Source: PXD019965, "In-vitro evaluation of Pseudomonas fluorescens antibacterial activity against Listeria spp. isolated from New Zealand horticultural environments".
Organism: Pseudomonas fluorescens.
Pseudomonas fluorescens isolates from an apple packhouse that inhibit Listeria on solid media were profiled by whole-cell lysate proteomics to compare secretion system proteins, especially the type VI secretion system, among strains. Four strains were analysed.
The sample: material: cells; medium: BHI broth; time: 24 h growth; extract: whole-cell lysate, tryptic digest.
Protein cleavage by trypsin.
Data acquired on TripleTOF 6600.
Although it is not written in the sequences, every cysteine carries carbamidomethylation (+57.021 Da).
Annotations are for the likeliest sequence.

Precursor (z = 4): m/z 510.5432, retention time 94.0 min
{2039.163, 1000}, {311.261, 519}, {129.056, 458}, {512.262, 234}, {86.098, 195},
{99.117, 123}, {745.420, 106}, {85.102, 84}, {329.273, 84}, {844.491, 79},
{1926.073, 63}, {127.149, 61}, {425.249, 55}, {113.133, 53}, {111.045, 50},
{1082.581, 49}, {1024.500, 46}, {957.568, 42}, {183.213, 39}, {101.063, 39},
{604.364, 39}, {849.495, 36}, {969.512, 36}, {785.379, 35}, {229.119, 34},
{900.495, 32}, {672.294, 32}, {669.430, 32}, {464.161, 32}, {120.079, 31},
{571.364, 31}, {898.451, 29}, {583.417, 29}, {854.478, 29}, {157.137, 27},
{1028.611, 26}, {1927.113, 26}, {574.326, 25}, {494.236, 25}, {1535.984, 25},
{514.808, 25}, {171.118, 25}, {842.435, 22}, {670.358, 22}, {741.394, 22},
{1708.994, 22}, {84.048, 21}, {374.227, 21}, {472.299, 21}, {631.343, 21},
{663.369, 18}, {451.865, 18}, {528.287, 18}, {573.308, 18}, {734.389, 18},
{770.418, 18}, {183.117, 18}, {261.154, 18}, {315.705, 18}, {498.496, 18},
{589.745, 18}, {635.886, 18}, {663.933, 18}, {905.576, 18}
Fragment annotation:
y2 261.154
y5 2+ 315.705
y6 745.420
y7 844.491
y8 957.568
y9 1028.611
y9 2+ 514.808
y18 1926.073
b2 229.119
b8 785.379
b9 898.451
b11 1082.581
precursor 2039.163
immonium L/I 86.098
Match: LDGQDGKALLALVDQLKNK (confidence 0.99)
Modified residues: none
Elemental formula: C89H155N25O29
Mass error: +0.7 ppm
Backbone bonds with an ion: 10 of 18
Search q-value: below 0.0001
Protein: Alanine--tRNA ligase (alaS, Q3K892)
Measured neutral mass: 2038.144 Da